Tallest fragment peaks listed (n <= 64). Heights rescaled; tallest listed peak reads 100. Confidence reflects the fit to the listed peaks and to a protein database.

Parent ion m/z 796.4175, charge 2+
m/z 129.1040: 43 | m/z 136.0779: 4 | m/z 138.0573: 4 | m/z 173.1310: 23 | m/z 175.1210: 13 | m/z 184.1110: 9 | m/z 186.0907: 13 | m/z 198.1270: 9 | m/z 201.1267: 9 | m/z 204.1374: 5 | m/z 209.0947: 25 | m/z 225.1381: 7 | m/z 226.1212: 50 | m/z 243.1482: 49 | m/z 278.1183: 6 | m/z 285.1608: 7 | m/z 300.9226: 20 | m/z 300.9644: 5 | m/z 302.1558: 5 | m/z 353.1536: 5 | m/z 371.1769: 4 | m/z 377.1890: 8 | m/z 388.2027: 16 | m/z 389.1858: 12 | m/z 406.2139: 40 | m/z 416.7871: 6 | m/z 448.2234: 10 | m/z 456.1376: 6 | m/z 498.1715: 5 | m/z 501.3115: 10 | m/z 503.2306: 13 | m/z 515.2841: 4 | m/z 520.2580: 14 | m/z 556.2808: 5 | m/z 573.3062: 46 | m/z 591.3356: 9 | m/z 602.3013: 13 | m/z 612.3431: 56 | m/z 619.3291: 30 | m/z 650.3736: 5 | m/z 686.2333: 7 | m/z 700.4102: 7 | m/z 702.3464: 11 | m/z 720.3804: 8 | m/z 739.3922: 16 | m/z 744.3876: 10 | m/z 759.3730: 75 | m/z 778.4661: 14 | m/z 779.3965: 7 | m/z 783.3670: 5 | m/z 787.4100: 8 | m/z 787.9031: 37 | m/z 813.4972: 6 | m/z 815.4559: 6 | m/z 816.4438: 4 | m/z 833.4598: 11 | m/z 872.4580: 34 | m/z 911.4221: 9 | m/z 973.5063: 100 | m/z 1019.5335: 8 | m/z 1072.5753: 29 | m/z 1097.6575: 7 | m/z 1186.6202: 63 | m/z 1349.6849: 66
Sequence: NKYNVTIGEPTAER - almost certain
Modified residues: none
Formula: C68H110N20O24
Theoretical neutral mass: 1590.8002 Da
Precursor mass error: +12.7 ppm
Order not shown by the fragments: P10-E13
Ions assigned: 136.0779 -> Imm-Y | 173.1310 -> internal VT-CO | 175.1210 -> y1 | 201.1267 -> internal VT | 225.1381 -> b2-H2O | 226.1212 -> b2-NH3 | 243.1482 -> b2 | 278.1183 -> internal YN | 377.1890 -> internal YNV | 388.2027 -> b3-H2O | 389.1858 -> b3-NH3 | 406.2139 -> b3 | 503.2306 -> b4-NH3 | 520.2580 -> b4 | 556.2808 -> y5-NH3 | 573.3062 -> y5 | 591.3356 -> a5 | 602.3013 -> b5-NH3 | 619.3291 -> b5 | 702.3464 -> y6 | 720.3804 -> b6 | 739.3922 -> y13++ | 759.3730 -> y7 | 787.4100 -> precursor-H2O++ | 787.9031 -> precursor-NH3++ | 815.4559 -> b7-H2O | 833.4598 -> b7 | 872.4580 -> y8 | 973.5063 -> y9 | 1019.5335 -> b9 | 1072.5753 -> y10 | 1186.6202 -> y11 | 1349.6849 -> y12

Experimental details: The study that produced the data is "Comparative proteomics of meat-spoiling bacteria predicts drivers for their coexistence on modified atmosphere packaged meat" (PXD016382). Recorded for this sample: material: bacterial cells; medium: meat simulation medium; time: exponential growth phase. The protease here was trypsin. Acquisition details: instrument Q Exactive HF-X, fragmentation HCD.